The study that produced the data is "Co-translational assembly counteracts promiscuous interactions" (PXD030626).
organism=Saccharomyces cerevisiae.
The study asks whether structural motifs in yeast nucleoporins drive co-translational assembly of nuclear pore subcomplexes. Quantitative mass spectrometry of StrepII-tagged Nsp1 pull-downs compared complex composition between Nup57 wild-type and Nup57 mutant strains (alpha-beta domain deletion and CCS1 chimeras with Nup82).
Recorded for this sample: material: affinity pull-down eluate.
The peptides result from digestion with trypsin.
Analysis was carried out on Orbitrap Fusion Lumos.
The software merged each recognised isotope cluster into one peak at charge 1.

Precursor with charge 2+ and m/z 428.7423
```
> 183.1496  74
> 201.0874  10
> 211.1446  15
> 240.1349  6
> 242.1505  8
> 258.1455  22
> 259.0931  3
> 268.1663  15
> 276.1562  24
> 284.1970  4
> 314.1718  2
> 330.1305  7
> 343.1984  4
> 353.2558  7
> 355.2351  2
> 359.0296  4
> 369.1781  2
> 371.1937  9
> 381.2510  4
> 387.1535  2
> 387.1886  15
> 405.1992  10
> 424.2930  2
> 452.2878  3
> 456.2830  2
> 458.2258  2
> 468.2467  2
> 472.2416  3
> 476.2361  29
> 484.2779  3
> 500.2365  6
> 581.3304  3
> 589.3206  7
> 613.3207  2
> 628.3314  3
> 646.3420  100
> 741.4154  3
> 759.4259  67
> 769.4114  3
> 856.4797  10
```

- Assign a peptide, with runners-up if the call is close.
  PLGIAEEK, probability 99%

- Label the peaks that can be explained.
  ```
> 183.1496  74 [a2]
> 201.0874  10 [internal AE]
> 211.1446  15 [b2]
> 240.1349  6 [unknown]
> 242.1505  8 [internal GIA]
> 258.1455  22 [y2-H2O]
> 259.0931  3 [internal EE]
> 268.1663  15 [b3]
> 276.1562  24 [y2]
> 284.1970  4 [internal LGI]
> 314.1718  2 [internal IAE]
> 330.1305  7 [internal AEE]
> 343.1984  4 [unknown]
> 353.2558  7 [a4]
> 355.2351  2 [internal LGIA]
> 359.0296  4 [unknown]
> 369.1781  2 [unknown]
> 371.1937  9 [internal GIAE]
> 381.2510  4 [b4]
> 387.1535  2 [unknown]
> 387.1886  15 [y3-H2O]
> 405.1992  10 [y3]
> 424.2930  2 [a5]
> 452.2878  3 [b5]
> 456.2830  2 [unknown]
> 458.2258  2 [y4-H2O]
> 468.2467  2 [unknown]
> 472.2416  3 [unknown]
> 476.2361  29 [y4]
> 484.2779  3 [unknown]
> 500.2365  6 [unknown]
> 581.3304  3 [b6]
> 589.3206  7 [y5]
> 613.3207  2 [unknown]
> 628.3314  3 [y6-H2O]
> 646.3420  100 [y6]
> 741.4154  3 [y7-H2O]
> 759.4259  67 [y7]
> 769.4114  3 [unknown]
> 856.4797  10 [p]
```

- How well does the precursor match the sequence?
  Referenced to the computed m/z of 428.7424, the error is -0.2 ppm.

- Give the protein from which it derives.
  Nucleoporin NUP57 (NUP57, P48837), residues 428 to 435.

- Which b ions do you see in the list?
  b2, b3, b4, b5 and b6.

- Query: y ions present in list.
  y2, y3, y4, y5, y6 and y7.